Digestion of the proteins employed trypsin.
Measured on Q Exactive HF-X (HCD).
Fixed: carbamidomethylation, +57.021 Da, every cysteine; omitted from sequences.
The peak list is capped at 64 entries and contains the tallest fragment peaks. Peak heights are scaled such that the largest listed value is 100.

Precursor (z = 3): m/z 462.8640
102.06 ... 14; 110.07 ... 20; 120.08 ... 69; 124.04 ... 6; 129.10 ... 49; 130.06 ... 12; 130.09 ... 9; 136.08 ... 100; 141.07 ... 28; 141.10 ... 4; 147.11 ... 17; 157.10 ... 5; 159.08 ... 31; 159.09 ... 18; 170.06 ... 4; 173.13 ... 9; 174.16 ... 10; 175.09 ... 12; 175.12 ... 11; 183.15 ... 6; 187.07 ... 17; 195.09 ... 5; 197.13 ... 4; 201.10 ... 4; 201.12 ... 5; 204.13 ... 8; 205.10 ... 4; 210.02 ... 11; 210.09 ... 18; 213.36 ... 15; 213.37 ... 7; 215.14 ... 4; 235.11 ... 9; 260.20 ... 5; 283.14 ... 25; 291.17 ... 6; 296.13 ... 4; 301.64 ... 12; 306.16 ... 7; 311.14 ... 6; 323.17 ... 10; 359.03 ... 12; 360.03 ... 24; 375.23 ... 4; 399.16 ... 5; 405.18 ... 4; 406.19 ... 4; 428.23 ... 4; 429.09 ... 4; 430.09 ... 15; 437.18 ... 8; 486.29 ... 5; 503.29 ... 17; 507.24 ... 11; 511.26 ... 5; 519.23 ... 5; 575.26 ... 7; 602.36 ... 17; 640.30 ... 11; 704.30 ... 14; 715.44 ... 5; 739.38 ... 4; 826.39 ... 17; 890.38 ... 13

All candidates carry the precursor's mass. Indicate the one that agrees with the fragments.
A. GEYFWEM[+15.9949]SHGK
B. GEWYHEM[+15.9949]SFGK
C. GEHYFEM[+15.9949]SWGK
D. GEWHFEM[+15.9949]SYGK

GEYFWEM[+15.9949]SHGK, labeled A. b and y ion matches: 8 for A, 3 for B, 3 for C and 3 for D.

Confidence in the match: very strong
Peak labels: 102.06 -> immonium E, 110.07 -> immonium H, 120.08 -> immonium F, 129.10 -> y1-H2O, 130.09 -> y1-NH3, 136.08 -> immonium Y, 147.11 -> y1, 159.08 -> a2, 159.09 -> immonium W, 187.07 -> b2, 195.09 -> HG internal, 204.13 -> y2, 283.14 -> YF-CO internal, 311.14 -> YF internal, 428.23 -> y4, 437.18 -> y7-NH3²⁺, 511.26 -> y5-CH4SO, 519.23 -> y8²⁺, 575.26 -> y5, 640.30 -> y6-CH4SO, 704.30 -> y6, 890.38 -> y7